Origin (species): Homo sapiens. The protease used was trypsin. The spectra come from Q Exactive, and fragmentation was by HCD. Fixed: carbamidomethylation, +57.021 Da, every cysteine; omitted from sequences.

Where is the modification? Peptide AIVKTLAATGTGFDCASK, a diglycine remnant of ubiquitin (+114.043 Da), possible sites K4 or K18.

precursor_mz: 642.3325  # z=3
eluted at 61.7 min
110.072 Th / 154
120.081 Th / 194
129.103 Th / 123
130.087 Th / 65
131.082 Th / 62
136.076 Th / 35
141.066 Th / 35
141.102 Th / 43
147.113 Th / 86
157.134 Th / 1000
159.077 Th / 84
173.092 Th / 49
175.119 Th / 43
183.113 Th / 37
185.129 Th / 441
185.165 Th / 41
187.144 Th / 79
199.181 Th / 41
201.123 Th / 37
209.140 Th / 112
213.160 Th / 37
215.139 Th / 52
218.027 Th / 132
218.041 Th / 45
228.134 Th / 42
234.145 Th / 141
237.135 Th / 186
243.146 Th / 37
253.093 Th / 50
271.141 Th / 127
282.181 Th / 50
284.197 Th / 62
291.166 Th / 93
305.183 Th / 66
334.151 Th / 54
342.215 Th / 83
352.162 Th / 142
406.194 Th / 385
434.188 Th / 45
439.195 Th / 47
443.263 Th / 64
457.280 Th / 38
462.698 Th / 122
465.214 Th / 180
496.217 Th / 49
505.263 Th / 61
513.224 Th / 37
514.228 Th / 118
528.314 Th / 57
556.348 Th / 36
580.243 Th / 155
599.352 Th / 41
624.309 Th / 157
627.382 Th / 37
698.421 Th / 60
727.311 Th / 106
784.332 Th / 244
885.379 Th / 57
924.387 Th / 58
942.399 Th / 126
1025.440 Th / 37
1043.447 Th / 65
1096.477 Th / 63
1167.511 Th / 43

When tested against y4+ at 465.214, y5+ at 580.243 and y7+ at 784.332, the placement at K4 holds and the placement at K18 does not. K4 carries the modification: AIVK(gg)TLAATGTGFDCASK.

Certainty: 99%
Fragment matches: 157.134 (a2+), 185.129 (b2+), 784.332 (y7+), 120.081 (immonium F), 465.214 (y4+), 580.243 (y5+), 234.145 (y2+), 942.399 (y9+), 129.103 (y1-H2O+), 462.698 (y9-H2O++), 727.311 (y6+), 147.113 (y1+), 159.077 (internal TG), 342.215 (internal VK(gg)), 187.144 (internal TL-CO), 305.183 (y3+), 1043.447 (y10+), 130.087 (y1-NH3+), 443.263 (internal VK(gg)T), 1096.477 (y11-H2O+), 131.082 (internal TG-CO), 284.197 (b3+), 924.387 (y9-H2O+), 885.379 (y8+), 528.314 (internal K(gg)TLA), 215.139 (internal TL), 173.092 (internal AT), 434.188 (y8-H2O++), 1167.511 (y12-H2O+), 185.165 (internal IV-CO), 457.280 (internal K(gg)TL), 513.224 (y10-H2O++), 627.382 (b5+), 1025.440 (y10-H2O+), 213.160 (internal IV), 556.348 (internal IVK(gg)T), 141.066 (internal TG-H2O)